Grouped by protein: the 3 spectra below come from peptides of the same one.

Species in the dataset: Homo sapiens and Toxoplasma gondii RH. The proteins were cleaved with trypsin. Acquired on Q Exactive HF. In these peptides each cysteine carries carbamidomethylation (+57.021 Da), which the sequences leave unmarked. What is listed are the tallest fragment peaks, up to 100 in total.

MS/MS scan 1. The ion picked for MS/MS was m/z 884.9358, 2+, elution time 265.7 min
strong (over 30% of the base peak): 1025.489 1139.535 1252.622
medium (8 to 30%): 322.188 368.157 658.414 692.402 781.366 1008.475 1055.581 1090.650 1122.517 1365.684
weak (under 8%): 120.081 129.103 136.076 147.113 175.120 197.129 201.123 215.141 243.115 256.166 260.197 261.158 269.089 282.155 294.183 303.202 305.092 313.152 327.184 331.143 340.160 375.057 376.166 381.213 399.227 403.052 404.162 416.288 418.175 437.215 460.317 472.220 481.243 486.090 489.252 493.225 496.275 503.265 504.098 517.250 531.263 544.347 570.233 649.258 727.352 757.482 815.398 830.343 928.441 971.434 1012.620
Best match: VSGCILNPFCAIDFR
Certainty: very strong
Could also be: nothing close
Matched peaks: y8 1025.489; y10 1252.622; y9 1139.535; y9-NH3 1122.517; y2 322.188; y8-NH3 1008.475; y6 781.366; y7 928.441; b7-NH3 727.352; a5 489.252; y3 437.215; internal SGCI 418.175; immonium F 120.081; internal SGC 305.092; b4 404.162; b5 517.250; a4 376.166; y1 175.120; internal GCI 331.143
Probably mixed in: VVGVAFQGFDNAQNIGYIVPTTVIK, charge 3, m/z 884.15; its peaks: y1 147.113; b3 256.166; y2 260.197; y4 460.317; y6 658.414; y7 757.482; y10 1090.650

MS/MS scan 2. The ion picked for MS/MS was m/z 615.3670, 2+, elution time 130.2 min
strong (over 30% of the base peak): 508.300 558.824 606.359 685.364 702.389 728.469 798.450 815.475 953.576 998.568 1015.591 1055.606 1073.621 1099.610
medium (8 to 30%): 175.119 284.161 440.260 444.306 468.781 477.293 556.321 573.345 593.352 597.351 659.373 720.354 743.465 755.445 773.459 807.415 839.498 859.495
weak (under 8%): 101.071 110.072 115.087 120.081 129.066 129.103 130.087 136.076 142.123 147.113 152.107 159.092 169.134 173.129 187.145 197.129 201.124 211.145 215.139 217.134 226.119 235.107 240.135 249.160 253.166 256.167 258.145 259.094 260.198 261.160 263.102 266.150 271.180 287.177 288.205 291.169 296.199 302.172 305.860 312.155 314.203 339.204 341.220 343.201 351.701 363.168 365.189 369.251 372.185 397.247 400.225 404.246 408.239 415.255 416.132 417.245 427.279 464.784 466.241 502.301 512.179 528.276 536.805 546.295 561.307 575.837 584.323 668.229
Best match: LTSILEELRR
Certainty: very strong
Could also be: nothing close
Matched peaks: y6-NH3 798.450; y8-NH3 998.568; b9 1055.606; y9(2+) 558.824; precursor-H2O(2+) 606.359; y5-NH3 685.364; y8 1015.591; y6 815.475; y9-NH3 1099.610; y8(2+) 508.300; y5 702.389; y1 175.119; b3-H2O 284.161; y4-NH3 556.321; y4 573.345; y3 444.306; b2 215.139; a2 187.145; b2-H2O 197.129; b4-H2O 397.247; y7(2+) 464.784; b4 415.255; b3 302.172; internal EELR 528.276; y3-NH3 427.279; internal SI 201.124; internal SI-CO 173.129; y6(2+) 408.239; y5(2+) 351.701; internal EE 259.094

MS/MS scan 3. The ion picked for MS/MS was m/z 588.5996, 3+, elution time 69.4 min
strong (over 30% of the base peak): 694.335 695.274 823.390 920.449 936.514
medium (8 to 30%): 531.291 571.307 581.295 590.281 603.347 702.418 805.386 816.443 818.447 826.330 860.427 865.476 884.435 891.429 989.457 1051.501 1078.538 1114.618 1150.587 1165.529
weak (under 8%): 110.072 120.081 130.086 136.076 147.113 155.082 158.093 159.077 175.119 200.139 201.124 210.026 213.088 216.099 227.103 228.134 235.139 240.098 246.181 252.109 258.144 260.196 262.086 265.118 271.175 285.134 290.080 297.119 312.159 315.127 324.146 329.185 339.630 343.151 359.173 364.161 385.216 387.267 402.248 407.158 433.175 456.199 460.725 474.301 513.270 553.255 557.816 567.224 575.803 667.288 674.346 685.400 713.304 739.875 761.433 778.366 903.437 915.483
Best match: EQGFHNMPEYENLR
Certainty: very strong
Could also be: nothing close
Matched peaks: y7 920.449; y6 823.390; b7-H2O 826.330; y6-H2O 805.386; y8 1051.501; y4 531.291; y9 1165.529; y1 175.119; y3 402.248; y7-NH3 903.437; immonium Y 136.076; b6 713.304; internal GFHN 456.199; y4-H2O 513.270; b3-H2O 297.119; y7(2+) 460.725; b3 315.127; immonium H 110.072; y2-NH3 271.175; y3-NH3 385.216; immonium F 120.081; b2-H2O 240.098; y1-NH3 158.093; internal YEN 407.158

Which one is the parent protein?
Protein transport protein SEC23 (BN1205_084810, B6KKZ7, Toxoplasma gondii).

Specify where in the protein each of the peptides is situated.
VSGCILNPFCAIDFR (58-72), LTSILEELRR (255-264), EQGFHNMPEYENLR (686-699).

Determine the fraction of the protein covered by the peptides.
Coverage by residue: 39 of 791 (5%).